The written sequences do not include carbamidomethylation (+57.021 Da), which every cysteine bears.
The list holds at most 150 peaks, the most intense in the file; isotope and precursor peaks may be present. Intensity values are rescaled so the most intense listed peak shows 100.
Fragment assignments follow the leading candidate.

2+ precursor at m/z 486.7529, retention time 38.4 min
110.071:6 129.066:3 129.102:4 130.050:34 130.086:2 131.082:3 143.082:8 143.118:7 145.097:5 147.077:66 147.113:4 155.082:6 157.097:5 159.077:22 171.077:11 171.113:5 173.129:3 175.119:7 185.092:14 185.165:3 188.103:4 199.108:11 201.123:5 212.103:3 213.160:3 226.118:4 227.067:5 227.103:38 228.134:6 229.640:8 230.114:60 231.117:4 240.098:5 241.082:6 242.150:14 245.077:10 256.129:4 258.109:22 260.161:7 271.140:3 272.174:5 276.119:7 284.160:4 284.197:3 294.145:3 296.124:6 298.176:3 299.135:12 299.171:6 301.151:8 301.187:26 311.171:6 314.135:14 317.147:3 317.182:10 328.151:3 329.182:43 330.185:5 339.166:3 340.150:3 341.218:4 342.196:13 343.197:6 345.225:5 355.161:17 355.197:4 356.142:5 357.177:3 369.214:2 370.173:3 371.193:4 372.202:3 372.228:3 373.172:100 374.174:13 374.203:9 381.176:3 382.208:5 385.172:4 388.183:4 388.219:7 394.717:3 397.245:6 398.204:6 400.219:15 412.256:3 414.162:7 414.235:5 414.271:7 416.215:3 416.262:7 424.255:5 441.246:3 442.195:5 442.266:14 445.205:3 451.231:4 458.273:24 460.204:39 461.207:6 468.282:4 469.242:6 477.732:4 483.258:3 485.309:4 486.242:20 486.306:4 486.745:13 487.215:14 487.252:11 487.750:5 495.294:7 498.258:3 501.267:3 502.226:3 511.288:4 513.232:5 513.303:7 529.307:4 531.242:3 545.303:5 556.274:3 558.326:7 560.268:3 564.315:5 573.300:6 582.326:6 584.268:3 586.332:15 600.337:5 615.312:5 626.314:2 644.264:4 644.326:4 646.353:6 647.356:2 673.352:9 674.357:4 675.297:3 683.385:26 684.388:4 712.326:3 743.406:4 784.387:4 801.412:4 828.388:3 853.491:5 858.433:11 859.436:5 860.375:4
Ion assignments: 373.172 y3; 147.077 y1; 230.114 b3; 329.182 b4; 460.204 y4; 227.103 internal PE; 130.050 y1-NH3; 301.187 a4; 159.077 b2; 258.109 y2-H2O; 355.161 y3-H2O; 185.092 internal SP; 314.135 internal SPE; 442.266 b5; 374.174 y3 isotope; 199.108 internal PE-CO; 495.294 b6-H2O; 143.118 internal AV-CO; 414.271 a5; 513.303 b6; 276.119 y2; 582.326 b7-H2O; 296.124 internal SPE-H2O; 311.171 b4-H2O; 461.207 y4 isotope; 228.134 internal GAV; 442.195 y4-H2O; 424.255 b5-H2O; 171.113 internal AV; 356.142 y3-NH3; 600.337 b7; 330.185 b4 isotope; 513.232 y5-H2O; 157.097 internal SP-CO; 385.172 internal ASPE; 644.326 y6; 231.117 b3 isotope; 341.218 internal GAVI; 256.129 internal ASP; 485.309 a6; 131.082 a2; 284.197 internal AVI; 531.242 y5; 212.103 b3-H2O; 213.160 internal VI; 185.165 internal VI-CO; 129.066 y1-H2O; 369.214 internal IASP; 626.314 y6-H2O
Possible sequences:
  TGAVIASPEQ, 0.99
Modifications: none
Molecular formula: C41H69N11O16
Calculated mass: 971.4924 Da
Precursor mass error: -1.2 ppm
Intensity explained: 53%
Cleavages seen: 8 of 9
Neutral mass: 971.491 Da
Cleavage: one end was not made by the enzyme
Order taken from the database: T1-G2

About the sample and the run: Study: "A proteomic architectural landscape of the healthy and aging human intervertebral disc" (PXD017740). Sampled organism(s): Homo sapiens. The sample was digested using trypsin. Tandem mass spectra were obtained on Orbitrap Fusion Lumos by means of HCD fragmentation.